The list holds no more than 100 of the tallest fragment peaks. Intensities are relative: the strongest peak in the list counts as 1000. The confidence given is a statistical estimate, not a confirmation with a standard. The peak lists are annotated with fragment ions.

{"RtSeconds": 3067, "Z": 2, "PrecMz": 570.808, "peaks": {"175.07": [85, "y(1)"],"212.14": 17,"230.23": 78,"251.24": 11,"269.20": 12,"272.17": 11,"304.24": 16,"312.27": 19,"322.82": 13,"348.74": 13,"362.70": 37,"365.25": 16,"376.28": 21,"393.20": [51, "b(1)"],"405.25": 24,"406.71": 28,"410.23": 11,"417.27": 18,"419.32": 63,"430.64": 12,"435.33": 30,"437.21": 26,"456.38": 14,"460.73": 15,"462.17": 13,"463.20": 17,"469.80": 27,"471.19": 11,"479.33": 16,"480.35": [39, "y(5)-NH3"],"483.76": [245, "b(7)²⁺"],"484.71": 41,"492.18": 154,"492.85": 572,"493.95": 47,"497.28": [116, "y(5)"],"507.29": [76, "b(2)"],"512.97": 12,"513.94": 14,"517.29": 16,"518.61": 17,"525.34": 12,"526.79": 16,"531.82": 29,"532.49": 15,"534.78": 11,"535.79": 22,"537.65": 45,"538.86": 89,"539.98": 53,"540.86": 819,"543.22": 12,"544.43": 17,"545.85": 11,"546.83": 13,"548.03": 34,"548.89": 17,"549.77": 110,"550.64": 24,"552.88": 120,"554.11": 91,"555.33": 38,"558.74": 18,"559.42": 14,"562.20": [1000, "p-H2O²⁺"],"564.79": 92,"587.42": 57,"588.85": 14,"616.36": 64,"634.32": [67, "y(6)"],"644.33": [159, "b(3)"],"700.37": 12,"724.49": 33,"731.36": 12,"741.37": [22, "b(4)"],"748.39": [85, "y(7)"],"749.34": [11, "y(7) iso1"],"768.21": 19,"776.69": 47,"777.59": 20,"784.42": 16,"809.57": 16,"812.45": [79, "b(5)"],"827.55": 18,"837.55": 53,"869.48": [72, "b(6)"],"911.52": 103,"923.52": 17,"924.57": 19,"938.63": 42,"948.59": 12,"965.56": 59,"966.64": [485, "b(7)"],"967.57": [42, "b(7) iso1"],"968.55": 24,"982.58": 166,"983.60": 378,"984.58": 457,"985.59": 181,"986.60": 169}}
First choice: [+229.1629]-YNHPAGPR
Est. probability: 99%
PTMs: a TMT 6/10/11-plex tag on the N-terminus | Matched intensity: 34% | Neutral mass: 1139.601 Da

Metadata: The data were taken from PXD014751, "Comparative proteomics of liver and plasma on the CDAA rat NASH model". The sample originates from Rattus norvegicus. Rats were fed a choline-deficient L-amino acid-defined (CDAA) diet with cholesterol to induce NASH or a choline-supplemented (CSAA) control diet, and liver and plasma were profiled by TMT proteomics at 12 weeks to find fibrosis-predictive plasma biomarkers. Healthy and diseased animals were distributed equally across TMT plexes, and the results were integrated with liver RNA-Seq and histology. Experimental condition: strain: Han Wistar (RjHan:WI); time: 12 weeks on diet; diet: CDAA and CSAA animals mixed in one TMT plex. Enzyme: trypsin. Note that the data were acquired on Orbitrap Fusion Lumos with CID fragmentation. Low-resolution MS/MS; allow 0.5 m/z on fragment masses.